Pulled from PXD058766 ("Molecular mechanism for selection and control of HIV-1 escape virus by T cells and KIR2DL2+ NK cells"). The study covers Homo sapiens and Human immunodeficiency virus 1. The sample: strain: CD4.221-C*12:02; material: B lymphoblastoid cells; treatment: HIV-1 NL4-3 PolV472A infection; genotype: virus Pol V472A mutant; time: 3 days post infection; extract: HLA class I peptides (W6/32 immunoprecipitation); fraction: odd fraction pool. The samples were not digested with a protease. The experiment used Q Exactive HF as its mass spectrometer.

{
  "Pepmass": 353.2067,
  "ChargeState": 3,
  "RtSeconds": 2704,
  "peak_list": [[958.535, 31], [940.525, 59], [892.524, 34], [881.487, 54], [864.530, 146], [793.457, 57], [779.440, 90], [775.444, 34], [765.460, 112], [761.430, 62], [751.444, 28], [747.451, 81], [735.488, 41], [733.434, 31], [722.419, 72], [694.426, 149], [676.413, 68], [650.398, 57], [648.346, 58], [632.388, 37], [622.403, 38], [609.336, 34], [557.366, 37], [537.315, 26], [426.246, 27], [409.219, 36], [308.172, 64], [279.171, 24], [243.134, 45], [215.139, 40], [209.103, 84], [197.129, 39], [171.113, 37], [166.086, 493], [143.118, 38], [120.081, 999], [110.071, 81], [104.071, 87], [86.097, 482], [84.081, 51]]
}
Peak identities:
- 166.086: y1 +F
- 279.171: y2 +L
- 958.535: y8
- 171.113: b2 +VA
- 308.172: b3 +H
- 409.219: b4 +T
- 537.315: b5 +K
- 650.398: b6 +I
- 779.440: b7 +E
- 892.524: b8 +L
- 940.525: y8-H2O
- 632.388: b6-H2O
- 761.430: b7-H2O
- 143.118: a2
- 622.403: a6
- 751.444: a7
- 864.530: a8
- 209.103: int(AH)
- 215.139: int(IE-CO)
- 243.134: int(IE)
- 84.081: imm(K-NH3)
- 86.097: imm(L/I)
- 110.071: imm(H)
- 120.081: imm(F)
Best candidate: VAHTKIELF
Reliability: 99%
PTMs: none
Precursor error: +1.4 ppm
Bonds covered: 8 of 8
Protein: Ubiquitin carboxyl-terminal hydrolase 9X (USP9X, Q93008)
Location: 927-935
Species: Homo sapiens
Residues whose order the peaks leave open: none